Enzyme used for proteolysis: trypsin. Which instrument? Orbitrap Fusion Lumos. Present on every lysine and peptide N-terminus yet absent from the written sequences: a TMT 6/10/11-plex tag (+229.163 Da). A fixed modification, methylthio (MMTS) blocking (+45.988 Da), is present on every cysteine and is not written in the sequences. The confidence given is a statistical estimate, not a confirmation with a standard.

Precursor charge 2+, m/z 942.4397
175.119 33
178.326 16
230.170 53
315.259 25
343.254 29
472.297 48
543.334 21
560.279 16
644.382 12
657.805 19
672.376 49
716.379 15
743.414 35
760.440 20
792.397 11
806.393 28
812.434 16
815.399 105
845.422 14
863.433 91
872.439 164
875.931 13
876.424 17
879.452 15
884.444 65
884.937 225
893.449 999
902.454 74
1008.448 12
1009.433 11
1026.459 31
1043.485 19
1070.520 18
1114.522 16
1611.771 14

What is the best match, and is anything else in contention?
- IEAEAS(ph)EERQQER	0.99

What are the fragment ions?
175.119 y1 +R; 560.279 y4 +QQE; 716.379 y5 +R; 845.422 y6 +E; 343.254 b1 +I; 472.297 b2 +E; 543.334 b3 +A; 672.376 b4 +E; 743.414 b5 +A; 1043.485 y8-H3PO4; 1114.522 y9-H3PO4; 657.805 y11-H3PO4 2+; 812.434 b6-H3PO4; 1070.520 b8-H3PO4; 1611.771 b12-H3PO4; 806.393 b12-H3PO4 2+; 315.259 a1; 644.382 a4; 893.449 prec-H3PO4 2+; 230.170 tag ion